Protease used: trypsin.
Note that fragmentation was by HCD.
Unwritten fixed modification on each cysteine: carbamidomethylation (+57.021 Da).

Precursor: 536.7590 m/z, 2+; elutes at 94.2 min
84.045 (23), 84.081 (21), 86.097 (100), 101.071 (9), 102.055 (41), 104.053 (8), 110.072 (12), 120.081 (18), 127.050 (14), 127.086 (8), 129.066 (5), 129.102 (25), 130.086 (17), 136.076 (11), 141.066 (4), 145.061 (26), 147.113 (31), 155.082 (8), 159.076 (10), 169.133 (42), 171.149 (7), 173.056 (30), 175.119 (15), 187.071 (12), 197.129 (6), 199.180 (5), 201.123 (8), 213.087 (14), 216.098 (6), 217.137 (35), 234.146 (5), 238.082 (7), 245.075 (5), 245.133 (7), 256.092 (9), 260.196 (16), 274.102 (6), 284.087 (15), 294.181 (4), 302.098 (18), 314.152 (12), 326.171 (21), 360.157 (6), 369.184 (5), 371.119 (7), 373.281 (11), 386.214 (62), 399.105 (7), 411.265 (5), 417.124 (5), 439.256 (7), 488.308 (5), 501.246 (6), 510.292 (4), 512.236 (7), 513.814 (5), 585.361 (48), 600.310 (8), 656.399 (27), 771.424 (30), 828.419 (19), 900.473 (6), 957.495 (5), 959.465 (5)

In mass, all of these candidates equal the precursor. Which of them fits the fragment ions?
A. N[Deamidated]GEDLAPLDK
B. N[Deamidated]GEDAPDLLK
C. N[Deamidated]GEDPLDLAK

B (N[Deamidated]GEDAPDLLK).

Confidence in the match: good, 90%
Matched peaks:
147.113  y1
260.196  y2
373.281  y3
488.308  y4
585.361  y5
656.399  y6
771.424  y7
386.214  y7++
900.473  y8
957.495  y9
173.056  b2
302.098  b3
417.124  b4
129.102  y1-H2O
130.086  y1-NH3
284.087  b3-H2O
145.061  a2
274.102  a3
159.076  int GE-CO
187.071  int GE
213.087  int PD
245.075  int ED
326.171  int PDL
439.256  int PDLL
84.045  immonium E-H2O
84.081  immonium K-NH3
86.097  immonium L/I
102.055  immonium E